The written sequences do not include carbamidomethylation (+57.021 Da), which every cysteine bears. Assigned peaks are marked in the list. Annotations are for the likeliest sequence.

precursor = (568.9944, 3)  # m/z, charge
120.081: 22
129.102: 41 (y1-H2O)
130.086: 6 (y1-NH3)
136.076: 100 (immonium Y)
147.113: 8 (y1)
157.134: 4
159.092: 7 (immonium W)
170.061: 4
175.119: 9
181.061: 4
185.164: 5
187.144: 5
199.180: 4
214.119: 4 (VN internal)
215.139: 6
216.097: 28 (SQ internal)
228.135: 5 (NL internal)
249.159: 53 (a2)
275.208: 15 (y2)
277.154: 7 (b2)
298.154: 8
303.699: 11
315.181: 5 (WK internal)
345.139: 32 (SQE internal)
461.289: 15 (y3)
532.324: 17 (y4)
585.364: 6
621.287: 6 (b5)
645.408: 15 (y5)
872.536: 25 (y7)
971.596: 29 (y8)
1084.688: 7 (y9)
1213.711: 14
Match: IYSQEIVNLLAWKK (confident, 99%)
PTMs: none
Formula: C81H129N19O21
Calculated monoisotopic mass: 1703.9610 Da
Precursor error: +0.2 ppm
Share of listed intensity explained: 80%
Bonds covered: 9 of 13
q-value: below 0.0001
From protein: Dynamin N-terminal domain-containing protein (SMU_682, Q8DV34)
Protein's organism: Streptococcus mutans

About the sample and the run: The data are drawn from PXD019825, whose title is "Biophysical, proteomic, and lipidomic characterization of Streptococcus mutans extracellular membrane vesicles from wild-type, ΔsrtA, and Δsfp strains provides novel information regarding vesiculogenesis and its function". Organism: Streptococcus mutans serotype C. Conditions of this sample: material: cytoplasmic membrane; medium: Terleckyj defined medium; genotype: srtA deletion. Protein cleavage by trypsin. Source instrument: Q Exactive HF.